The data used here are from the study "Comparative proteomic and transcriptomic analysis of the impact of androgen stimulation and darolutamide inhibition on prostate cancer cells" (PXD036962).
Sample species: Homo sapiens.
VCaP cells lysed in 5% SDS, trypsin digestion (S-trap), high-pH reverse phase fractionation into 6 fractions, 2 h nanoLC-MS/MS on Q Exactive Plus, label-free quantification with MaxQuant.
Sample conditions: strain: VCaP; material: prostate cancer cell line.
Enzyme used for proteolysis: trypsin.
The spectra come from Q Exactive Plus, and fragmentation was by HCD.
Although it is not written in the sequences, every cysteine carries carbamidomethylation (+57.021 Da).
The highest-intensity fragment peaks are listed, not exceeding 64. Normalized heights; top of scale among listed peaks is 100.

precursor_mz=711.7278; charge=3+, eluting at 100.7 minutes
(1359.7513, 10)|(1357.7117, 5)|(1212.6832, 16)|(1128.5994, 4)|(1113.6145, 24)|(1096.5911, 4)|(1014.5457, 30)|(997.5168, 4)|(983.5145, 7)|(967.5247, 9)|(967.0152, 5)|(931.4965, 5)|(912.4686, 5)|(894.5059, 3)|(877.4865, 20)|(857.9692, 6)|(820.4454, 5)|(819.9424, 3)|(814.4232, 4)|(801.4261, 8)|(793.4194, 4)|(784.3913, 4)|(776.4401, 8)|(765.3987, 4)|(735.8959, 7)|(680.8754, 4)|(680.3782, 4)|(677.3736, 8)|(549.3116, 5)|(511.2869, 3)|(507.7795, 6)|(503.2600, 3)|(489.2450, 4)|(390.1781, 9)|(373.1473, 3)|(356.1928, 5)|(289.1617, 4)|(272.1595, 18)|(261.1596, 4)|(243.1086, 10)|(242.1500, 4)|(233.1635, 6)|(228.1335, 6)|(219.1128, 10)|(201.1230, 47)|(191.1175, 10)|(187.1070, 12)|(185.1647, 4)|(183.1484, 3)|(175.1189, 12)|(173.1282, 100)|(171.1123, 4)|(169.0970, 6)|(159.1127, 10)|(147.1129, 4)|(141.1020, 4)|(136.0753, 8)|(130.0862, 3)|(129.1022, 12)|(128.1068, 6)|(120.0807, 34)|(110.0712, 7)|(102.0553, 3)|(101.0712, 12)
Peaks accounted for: 175.1189 -> y1; 289.1617 -> y2; 549.3116 -> y4; 677.3736 -> y5; 776.4401 -> y6; 877.4865 -> y7; 1014.5457 -> y8; 507.7795 -> y8++; 1113.6145 -> y9; 1212.6832 -> y10; 1359.7513 -> y11; 680.3782 -> y11++; 801.4261 -> y13++; 857.9692 -> y14++; 931.4965 -> y15++; 967.0152 -> y16++; 201.1230 -> b2; 272.1595 -> b3; 1357.7117 -> b12; 997.5168 -> y8-NH3; 1096.5911 -> y9-NH3; 735.8959 -> y12-NH3++; 173.1282 -> a2; 171.1123 -> int. VA; 191.1175 -> int. AF-CO; 219.1128 -> int. AF; 228.1335 -> int. LN; 233.1635 -> int. FL-CO; 243.1086 -> int. NQ; 261.1596 -> int. FL; 356.1928 -> int. LNQ; 390.1781 -> int. NQF; 489.2450 -> int. NQFV; 503.2600 -> int. FLNQ; 101.0712 -> Imm-Q; 110.0712 -> Imm-H; 120.0807 -> Imm-F; 680.8754 -> y11++ isotope; 967.5247 -> y16++ isotope
Suggested sequence: TVAFLNQFVVHTVQFLNR (confidence 99%)
Error: +4.0 ppm | Matched intensity: 79% | Cleavages seen: 14 of 17 | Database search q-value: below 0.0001 | Protein: WASH complex subunit 3 (WASHC3, Q9Y3C0) | Residues: 26-43 | Stretches of unproven order: T1-V2, N6-Q7, F15-L16